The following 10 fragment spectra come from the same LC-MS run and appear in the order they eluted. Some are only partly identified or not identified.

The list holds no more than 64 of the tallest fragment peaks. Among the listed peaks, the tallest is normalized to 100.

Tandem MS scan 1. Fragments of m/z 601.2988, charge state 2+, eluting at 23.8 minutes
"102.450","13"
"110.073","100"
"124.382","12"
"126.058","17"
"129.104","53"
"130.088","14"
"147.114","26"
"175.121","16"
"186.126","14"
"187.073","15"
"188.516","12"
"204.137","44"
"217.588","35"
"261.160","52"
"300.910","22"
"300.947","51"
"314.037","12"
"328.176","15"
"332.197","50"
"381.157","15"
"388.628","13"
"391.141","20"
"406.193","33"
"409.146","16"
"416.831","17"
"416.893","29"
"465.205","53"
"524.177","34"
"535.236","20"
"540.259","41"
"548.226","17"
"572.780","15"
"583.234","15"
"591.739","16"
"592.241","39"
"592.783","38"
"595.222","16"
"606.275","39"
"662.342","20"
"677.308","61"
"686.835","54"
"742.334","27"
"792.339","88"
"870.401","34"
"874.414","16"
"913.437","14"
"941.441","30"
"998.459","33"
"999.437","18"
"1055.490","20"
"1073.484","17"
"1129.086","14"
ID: GGGRPDMAQAGGK
Confidence in the match: very high
Other contenders: none
Peak annotations:
129.104: y1-H2O
261.160: y3
332.197: y4
204.137: y2
540.259: b6
592.783: precursor-NH3^2
870.401: b9
998.459: b11
941.441: b10
742.334: b8
147.114: y1
662.342: y7
1055.490: b12
874.414: y9
572.780: y12^2
328.176: b4
130.088: y1-NH3
913.437: a10
186.126: y2-H2O

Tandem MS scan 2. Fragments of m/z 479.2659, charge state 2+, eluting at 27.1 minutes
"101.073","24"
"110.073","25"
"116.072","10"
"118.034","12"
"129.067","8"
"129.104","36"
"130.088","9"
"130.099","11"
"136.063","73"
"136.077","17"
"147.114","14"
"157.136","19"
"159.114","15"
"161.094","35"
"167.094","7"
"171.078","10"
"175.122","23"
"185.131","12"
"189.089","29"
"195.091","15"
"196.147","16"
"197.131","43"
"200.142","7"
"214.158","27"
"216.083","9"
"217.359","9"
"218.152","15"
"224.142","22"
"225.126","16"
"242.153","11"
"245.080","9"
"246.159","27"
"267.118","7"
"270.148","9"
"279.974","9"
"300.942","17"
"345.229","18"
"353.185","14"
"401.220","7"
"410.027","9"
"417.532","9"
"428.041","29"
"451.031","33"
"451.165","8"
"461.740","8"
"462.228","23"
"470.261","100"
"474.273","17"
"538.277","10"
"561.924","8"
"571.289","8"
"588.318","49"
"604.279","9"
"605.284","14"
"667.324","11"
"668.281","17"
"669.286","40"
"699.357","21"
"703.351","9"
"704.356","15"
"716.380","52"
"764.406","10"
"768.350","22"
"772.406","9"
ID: QLQNEVAR
Confidence in the match: very high
Other contenders: none
Peak annotations:
470.261: precursor-H2O^2
716.380: y6
588.318: y5
246.159: y2
214.158: a2
101.073: a1
175.122: y1
224.142: b2-H2O
699.357: y6-NH3
345.229: y3
474.273: y4
225.126: b2-NH3
353.185: b3-NH3
242.153: b2
571.289: y5-NH3

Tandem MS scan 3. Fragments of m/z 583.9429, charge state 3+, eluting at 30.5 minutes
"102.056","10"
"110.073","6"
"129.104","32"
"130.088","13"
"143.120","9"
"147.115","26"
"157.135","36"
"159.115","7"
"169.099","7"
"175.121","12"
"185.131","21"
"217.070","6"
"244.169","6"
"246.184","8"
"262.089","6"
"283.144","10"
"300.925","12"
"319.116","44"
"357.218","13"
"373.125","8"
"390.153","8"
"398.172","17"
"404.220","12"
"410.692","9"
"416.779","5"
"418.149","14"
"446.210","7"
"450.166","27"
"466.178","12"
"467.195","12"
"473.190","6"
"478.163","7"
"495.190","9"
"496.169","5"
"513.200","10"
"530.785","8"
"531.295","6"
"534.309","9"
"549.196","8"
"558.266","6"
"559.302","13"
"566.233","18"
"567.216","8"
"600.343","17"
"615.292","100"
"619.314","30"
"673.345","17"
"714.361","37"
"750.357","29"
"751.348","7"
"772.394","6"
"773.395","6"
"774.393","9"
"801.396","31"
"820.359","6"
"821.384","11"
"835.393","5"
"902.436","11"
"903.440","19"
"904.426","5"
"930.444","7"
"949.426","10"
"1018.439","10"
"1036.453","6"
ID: KGEMINM(ox)ESVGN(-nh3)GQTR
Confidence in the match: low
Other contenders: KGEMINM(ox)ESVGNGQ(-nh3)TR [very low]
Positional isomers that this scan does not fully resolve.
Peak annotations for the first candidate:
615.292: y6
714.361: y7
801.396: y8
673.345: b6
559.302: b5
404.220: y3
175.121: y1
102.056: immonium E
1018.439: b9-H2O
949.426: b8
410.692: b7^2
478.163: int NM(ox)ES
169.099: b2-NH3
446.210: b4
930.444: y9
820.359: b7
1036.453: b9
558.266: y5

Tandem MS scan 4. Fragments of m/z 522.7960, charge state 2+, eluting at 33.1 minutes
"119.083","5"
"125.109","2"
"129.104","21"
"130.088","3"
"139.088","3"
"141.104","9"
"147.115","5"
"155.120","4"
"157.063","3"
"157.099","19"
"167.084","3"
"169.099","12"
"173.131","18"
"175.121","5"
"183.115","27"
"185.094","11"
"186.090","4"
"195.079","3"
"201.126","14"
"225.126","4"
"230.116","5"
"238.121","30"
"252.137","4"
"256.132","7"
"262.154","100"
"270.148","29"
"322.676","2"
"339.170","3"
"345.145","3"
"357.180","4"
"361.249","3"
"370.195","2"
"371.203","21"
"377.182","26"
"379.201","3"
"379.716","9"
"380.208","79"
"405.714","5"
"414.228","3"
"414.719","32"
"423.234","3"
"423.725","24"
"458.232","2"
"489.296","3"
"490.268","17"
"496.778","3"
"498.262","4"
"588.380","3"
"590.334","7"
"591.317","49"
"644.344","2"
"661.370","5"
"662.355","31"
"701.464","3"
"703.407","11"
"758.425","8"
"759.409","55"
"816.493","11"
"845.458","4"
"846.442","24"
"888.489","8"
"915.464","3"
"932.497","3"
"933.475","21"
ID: GVGQGADVTIK
Confidence in the match: low
Other contenders: none
Peak annotations:
129.104: a2
157.099: b2
703.407: y7
888.489: y9
147.115: y1
139.088: b2-H2O
130.088: y1-NH3
361.249: y3

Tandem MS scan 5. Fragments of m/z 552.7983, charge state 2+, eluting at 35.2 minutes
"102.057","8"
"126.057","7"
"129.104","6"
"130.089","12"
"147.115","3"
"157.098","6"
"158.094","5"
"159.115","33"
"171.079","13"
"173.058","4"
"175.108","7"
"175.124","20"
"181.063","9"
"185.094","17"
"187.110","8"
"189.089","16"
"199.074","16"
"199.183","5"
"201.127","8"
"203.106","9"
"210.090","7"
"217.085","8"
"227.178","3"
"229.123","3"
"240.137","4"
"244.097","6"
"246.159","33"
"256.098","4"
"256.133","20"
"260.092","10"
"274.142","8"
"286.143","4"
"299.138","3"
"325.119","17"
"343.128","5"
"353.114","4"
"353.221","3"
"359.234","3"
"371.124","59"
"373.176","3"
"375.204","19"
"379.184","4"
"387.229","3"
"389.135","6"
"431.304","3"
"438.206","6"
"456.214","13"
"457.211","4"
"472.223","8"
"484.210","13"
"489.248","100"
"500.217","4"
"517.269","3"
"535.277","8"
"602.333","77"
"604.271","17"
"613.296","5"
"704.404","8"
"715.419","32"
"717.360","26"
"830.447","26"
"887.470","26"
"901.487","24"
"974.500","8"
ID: TTALINDAER selected as M+1
Confidence in the match: high
Other contenders: none
Peak annotations:
717.360: y6
830.447: y7
901.487: y8
175.124: y1
256.133: b3-H2O
375.204: y3
185.094: b2-H2O
604.271: y5
203.106: b2
472.223: y4-H2O
274.142: b3
102.057: immonium E
175.108: a2
158.094: y1-NH3
387.229: b4
359.234: a4

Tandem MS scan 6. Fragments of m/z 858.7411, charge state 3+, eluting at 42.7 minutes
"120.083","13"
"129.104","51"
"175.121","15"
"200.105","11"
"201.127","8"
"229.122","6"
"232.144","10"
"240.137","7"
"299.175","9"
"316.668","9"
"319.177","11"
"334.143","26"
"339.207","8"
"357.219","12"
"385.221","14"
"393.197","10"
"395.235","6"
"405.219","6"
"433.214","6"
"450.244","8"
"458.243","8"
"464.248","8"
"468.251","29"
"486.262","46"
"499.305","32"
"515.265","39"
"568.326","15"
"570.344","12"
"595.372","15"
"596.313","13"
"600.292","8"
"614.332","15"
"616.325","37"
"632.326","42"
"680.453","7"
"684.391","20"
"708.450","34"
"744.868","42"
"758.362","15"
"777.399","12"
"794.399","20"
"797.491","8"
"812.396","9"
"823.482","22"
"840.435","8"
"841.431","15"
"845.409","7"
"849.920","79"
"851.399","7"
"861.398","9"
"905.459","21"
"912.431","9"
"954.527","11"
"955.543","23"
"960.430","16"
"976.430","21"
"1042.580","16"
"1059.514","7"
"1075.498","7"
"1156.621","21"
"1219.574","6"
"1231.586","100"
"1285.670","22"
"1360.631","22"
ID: VREPLIDMNGNN(deam)GSVDNDPAAAM(ox)R selected as M+1
Confidence in the match: low
Other contenders: VREPLIDMN(deam)GNNGSVDNDPAAAM(ox)R selected as M+1 [very low]; VREPLIDMNGN(deam)NGSVDNDPAAAM(ox)R selected as M+1 [very low]
Peak annotations for the first candidate:
632.326: y6
708.450: b6
823.482: b7
976.430: y9
175.121: y1
568.326: y6-CH4SO
385.221: b3
120.083: b2-NH3^2
954.527: b8
393.197: y3
912.431: y9-CH4SO
316.668: y6^2
861.398: y8
1075.498: y10
680.453: a6

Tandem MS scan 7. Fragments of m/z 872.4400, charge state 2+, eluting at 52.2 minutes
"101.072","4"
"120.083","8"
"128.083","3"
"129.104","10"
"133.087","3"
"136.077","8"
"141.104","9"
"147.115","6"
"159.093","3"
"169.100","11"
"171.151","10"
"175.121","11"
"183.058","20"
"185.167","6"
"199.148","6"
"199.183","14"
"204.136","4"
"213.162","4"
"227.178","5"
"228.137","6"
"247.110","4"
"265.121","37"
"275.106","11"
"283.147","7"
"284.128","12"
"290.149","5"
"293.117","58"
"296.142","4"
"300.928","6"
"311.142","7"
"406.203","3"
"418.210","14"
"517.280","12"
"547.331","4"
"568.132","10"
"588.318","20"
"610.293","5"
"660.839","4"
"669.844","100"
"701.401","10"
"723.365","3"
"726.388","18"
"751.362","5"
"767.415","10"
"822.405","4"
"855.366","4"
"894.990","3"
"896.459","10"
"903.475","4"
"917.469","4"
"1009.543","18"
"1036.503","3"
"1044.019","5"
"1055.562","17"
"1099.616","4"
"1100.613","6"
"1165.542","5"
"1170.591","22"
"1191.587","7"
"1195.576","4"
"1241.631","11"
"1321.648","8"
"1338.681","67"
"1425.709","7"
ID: EYLPADGN(-nh3)SLLAVQDR
Confidence in the match: moderate
Other contenders: none
Peak annotations:
669.844: y13^2
1338.681: y13
293.117: b2
265.121: a2
1170.591: y11
588.318: y5
726.388: y14^2
1055.562: y10
199.183: int LL-CO
418.210: y3
517.280: y4
284.128: int PAD
1241.631: y12
175.121: y1
275.106: b2-H2O
169.100: int PA
701.401: y6
141.104: int PA-CO
136.077: immonium Y
1321.648: y13-NH3
228.137: int VQ
227.178: int LL
290.149: y2
660.839: y13-H2O^2
101.072: immonium Q
406.203: b3

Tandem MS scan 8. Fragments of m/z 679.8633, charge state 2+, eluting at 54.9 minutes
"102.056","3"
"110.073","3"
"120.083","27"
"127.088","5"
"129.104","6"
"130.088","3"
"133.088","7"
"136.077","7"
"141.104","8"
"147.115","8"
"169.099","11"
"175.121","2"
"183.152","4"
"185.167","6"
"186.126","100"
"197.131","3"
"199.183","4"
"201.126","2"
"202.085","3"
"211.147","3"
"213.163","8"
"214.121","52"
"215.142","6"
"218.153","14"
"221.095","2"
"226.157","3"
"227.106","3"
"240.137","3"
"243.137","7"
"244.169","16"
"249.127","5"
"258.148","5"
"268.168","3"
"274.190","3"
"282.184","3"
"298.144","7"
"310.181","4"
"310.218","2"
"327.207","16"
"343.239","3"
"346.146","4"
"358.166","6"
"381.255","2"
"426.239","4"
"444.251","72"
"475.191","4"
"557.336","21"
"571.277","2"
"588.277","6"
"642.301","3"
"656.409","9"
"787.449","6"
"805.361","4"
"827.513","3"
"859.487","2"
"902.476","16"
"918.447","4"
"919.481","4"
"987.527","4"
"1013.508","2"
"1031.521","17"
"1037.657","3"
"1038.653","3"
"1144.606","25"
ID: NVLEDMVLPEAK selected as M+1
Confidence in the match: very high
Other contenders: none
Peak annotations:
186.126: a2
444.251: y4
214.121: b2
1144.606: y10
557.336: y5
1031.521: y9
902.476: y8
327.207: b3
218.153: y2
656.409: y6
213.163: int VL
147.115: y1
243.137: int LE
298.144: int PEA
787.449: y7
129.104: y1-H2O
215.142: int LE-CO
358.166: int LED
185.167: int VL-CO
310.181: b3-NH3
183.152: int LP-CO
475.191: int EDMV
346.146: int DMV
426.239: y4-H2O
227.106: int PE
211.147: int LP
102.056: immonium E
130.088: y1-NH3
310.218: int VLP
201.126: y2-NH3
571.277: b5
1013.508: y9-H2O

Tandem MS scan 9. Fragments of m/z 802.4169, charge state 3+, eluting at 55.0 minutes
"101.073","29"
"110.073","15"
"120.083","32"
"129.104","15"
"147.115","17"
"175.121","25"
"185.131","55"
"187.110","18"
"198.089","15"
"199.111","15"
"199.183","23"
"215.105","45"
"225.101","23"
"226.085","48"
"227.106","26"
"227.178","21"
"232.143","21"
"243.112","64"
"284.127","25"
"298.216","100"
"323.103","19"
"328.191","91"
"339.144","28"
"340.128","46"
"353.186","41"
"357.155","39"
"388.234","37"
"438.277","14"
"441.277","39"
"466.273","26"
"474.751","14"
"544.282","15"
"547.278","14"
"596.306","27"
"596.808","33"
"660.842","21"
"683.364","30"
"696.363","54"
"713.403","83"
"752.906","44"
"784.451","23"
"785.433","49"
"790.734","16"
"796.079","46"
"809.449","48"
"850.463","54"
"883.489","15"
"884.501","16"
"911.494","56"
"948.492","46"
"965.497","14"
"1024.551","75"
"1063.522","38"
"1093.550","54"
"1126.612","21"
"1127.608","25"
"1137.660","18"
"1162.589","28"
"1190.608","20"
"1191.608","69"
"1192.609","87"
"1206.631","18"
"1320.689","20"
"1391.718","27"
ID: QNNPEGFLIANLGADHPIDNVR selected as M+1
Confidence in the match: very high
Other contenders: none
Peak annotations:
298.216: int LIA
713.403: y6
1024.551: y19^2
243.112: b2
911.494: y17^2
185.131: int IA
850.463: y7
1093.550: y10
696.363: y13^2
226.085: b2-NH3
809.449: y15^2
796.079: precursor-H2O^3
340.128: b3-NH3
752.906: y14^2
357.155: b3
388.234: y3
120.083: immonium F
683.364: y19^3
101.073: a1
339.144: b3-H2O
1391.718: y13
227.106: int PE
175.121: y1
284.127: int PEG
225.101: b2-H2O
199.183: int LI-CO
227.178: int LI
660.842: y12^2
1320.689: y12
1206.631: y11
544.282: int PEGFL
199.111: int PE-CO
110.073: immonium H
547.278: y10^2
965.497: y8

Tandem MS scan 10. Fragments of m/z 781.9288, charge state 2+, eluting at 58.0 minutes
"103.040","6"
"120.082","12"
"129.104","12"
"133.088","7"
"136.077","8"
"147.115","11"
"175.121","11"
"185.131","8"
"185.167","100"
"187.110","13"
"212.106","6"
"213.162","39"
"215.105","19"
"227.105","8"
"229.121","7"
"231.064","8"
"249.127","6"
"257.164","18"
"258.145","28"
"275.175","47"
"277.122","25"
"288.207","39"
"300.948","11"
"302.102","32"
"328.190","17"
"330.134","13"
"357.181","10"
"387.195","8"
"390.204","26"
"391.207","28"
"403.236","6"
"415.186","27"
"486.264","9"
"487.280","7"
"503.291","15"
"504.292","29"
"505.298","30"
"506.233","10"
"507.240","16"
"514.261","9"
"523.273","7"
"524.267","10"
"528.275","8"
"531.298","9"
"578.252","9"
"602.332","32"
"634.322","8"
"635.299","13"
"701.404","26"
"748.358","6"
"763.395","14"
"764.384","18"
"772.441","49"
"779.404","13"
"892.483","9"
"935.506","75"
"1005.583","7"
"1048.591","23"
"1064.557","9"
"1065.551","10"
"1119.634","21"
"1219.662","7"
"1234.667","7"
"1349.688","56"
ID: IVN(deam)DALYAVAQDLR selected as M+1
Confidence in the match: high
Other contenders: none
Peak annotations:
185.167: a2
935.506: y8
1349.688: y12
772.441: y7
288.207: y2
213.162: b2
302.102: int N(deam)DA
602.332: y5
415.186: int N(deam)DAL
701.404: y6
1048.591: y9
1119.634: y10
215.105: int VN(deam)
328.190: b3
187.110: int VN(deam)-CO
330.134: int VN(deam)D
175.121: y1
357.181: int QDL
486.264: a5
514.261: b5
531.298: y4
185.131: int AL
231.064: int N(deam)D
136.077: immonium Y
229.121: int DL
1234.667: y11
403.236: y3

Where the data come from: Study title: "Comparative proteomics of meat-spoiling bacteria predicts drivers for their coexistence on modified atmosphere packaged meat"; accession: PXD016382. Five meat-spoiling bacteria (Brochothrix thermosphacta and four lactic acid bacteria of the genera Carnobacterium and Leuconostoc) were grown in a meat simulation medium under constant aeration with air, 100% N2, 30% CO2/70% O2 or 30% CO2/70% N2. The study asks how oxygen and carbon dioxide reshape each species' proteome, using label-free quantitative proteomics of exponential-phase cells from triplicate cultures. Sample conditions: material: bacterial cells; medium: meat simulation medium; time: exponential growth phase. Proteolysis was carried out with trypsin. The spectra come from Q Exactive HF-X, and fragmentation was by HCD.